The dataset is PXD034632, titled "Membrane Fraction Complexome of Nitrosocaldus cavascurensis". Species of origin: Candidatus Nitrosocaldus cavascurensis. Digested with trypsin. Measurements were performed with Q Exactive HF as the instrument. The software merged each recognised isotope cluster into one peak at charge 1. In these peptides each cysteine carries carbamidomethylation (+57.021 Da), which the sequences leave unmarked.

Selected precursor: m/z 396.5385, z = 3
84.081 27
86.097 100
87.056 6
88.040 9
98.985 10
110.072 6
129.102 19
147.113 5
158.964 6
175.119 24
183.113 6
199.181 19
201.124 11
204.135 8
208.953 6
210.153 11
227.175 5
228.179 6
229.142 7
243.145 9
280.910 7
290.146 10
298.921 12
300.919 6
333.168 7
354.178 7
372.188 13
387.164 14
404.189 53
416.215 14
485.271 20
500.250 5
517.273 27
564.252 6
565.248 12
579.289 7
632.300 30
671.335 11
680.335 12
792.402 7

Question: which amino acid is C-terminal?
Arginine, i.e. R.

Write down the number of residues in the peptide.
The peptide is 10 residues long.

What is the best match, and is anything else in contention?
NKEIADLNDR
Confidence in the match: 99%

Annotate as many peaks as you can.
Imm-K-NH3: 84.081
Imm-L/I: 86.097
a1: 87.056
Imm-D: 88.040
y1: 175.119
b2: 243.145
y2: 290.146
b3-H2O: 354.178
b3: 372.188
y3-NH3: 387.164
y3: 404.189
b4: 485.271
y4-NH3: 500.250
y4: 517.273
y5: 632.300
b6: 671.335

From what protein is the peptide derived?
Uncharacterized protein (NCAV_0931, A0A2K5AR33), residues 32 to 41.